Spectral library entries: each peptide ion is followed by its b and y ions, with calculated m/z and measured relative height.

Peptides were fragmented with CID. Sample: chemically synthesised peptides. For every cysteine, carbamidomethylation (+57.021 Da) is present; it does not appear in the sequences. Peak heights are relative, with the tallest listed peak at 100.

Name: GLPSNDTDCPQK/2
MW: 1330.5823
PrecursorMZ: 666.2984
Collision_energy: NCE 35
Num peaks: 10
372.224 2 y(3)
532.255 5 y(4)
581.246 100 y(10)(2+)
748.329 2 y(6)
800.342 1 b(8)
863.356 2 y(7)
960.373 2 b(9)
977.399 2 y(8)
1064.431 1 y(9)
1161.484 3 y(10)

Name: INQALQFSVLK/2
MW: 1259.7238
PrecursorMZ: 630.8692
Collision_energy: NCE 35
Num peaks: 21
228.134 17 b(2)
260.197 12 y(2)
297.186 2 y(5)(2+)
356.193 27 b(3)
359.265 14 y(3)
427.230 31 b(4)
446.297 43 y(4)
517.306 41 y(9)(2+)
540.314 22 b(5)
574.327 36 y(10)(2+)
593.366 55 y(5)
668.373 22 b(6)
721.424 76 y(6)
815.441 19 b(7)
834.508 93 y(7)
902.473 8 b(8)
905.545 100 y(8)
1001.541 11 b(9)
1033.604 80 y(9)
1114.625 19 b(10)
1147.647 5 y(10)

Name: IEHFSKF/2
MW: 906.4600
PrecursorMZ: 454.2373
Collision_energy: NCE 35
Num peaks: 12
166.086 48 y(1)
243.134 19 b(2)
264.644 6 y(4)(2+)
294.181 5 y(2)
371.698 47 b(6)(2+)
380.193 11 b(3)
381.213 6 y(3)
397.695 46 y(6)(2+)
614.293 14 b(5)
665.341 44 y(5)
742.388 100 b(6)
794.383 3 y(6)

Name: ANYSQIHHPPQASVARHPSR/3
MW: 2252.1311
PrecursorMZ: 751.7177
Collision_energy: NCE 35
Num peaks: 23
349.151 2 b(3)
359.204 2 y(3)
496.263 2 y(4)
564.241 1 b(5)
573.278 1 b(10)(2+)
603.329 5 y(11)(2+)
637.307 1 b(11)(2+)
652.364 100 y(5)
672.826 1 b(12)(2+)
677.325 3 b(6)
716.342 3 b(13)(2+)
720.384 50 y(13)(2+)
723.401 2 y(6)
788.914 35 y(14)(2+)
814.384 10 b(7)
845.456 14 y(15)(2+)
879.445 2 b(16)(2+)
909.501 4 y(8)
951.443 24 b(8)
953.001 18 y(17)(2+)
1034.533 3 y(18)(2+)
1040.017 2 b(19)(2+)
1048.496 1 b(9)